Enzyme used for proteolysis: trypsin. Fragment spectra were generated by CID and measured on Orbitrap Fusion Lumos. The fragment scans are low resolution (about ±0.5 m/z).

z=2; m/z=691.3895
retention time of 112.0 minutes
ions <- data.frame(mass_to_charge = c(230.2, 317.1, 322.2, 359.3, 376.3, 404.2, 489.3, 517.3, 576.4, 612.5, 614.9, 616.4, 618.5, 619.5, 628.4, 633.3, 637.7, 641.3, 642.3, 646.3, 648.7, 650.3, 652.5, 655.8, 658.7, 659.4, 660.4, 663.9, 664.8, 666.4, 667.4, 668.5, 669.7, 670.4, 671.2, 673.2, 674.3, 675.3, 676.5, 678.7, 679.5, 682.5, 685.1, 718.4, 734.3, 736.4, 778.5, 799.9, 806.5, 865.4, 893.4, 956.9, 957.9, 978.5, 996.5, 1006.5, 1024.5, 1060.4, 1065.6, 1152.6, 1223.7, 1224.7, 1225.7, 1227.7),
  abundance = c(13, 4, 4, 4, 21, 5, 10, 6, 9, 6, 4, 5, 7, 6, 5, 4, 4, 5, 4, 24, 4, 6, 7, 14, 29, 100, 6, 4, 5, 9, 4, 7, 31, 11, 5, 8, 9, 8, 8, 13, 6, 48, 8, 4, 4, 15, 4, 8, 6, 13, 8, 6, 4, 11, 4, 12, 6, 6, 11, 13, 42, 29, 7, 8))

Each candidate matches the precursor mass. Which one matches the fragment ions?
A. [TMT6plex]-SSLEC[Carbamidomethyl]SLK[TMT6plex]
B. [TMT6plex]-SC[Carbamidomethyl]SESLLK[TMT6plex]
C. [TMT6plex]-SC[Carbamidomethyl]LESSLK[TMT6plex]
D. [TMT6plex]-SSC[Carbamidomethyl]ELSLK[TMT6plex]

A ([TMT6plex]-SSLEC[Carbamidomethyl]SLK[TMT6plex]).

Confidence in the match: 99%
Peak annotations: 682.5 is precursor-18^2; 646.3 is b4; 376.3 is y1; 736.4 is y4; 865.4 is y5; 1006.5 is b7; 978.5 is y6; 1065.6 is y7; 489.3 is a3 or y2; 576.4 is y3; 893.4 is b6; 806.5 is b5; 517.3 is b3; 404.2 is b2; 628.4 is b4-18; 778.5 is a5; 317.1 is b1; 718.4 is y4-18